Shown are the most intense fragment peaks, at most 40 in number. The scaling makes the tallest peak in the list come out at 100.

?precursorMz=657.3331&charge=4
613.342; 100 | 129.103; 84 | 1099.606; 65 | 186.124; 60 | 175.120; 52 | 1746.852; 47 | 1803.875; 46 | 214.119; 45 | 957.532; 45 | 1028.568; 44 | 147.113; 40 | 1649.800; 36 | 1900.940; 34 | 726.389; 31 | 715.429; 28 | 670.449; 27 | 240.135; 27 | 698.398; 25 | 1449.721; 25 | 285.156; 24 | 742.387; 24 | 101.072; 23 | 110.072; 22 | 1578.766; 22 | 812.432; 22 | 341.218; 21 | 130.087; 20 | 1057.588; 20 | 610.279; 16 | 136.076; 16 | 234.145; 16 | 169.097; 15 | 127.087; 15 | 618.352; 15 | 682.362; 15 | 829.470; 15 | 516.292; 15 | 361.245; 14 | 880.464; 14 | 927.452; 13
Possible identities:
1) AARPQTTPGPAEGRPGPQDEPGGGIGR: 90%
PTMs: none
Chemical formula: C109H176N38O38
Intensity explained: 42%
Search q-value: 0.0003
Taxon: Streptomyces rimosus
Precursor neutral mass: 2625.303 Da
Stretches of unproven order: A1-T7, G13-D19, G22-G26
Peak identities: [(101.07, "immonium Q"), (175.12, "y1"), (285.16, "int(GGGI)"), (516.29, "y6"), (613.34, "y7"), (698.40, "a7"), (726.39, "b7"), (742.39, "y8"), (880.46, "b9"), (1449.72, "y15"), (1578.77, "y16"), (1649.80, "y17"), (1746.85, "y18"), (1803.88, "y19"), (1900.94, "y20")]

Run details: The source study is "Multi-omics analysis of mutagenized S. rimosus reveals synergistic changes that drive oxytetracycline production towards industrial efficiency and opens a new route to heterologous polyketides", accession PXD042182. Biological source: Streptomyces rimosus subsp. rimosus. Experimental condition: material: cells. Cleaved with trypsin. The measurements were made on Q Exactive HF. These are deconvoluted peaks, so an ion of higher charge, the precursor included, can appear at its 1+ m/z.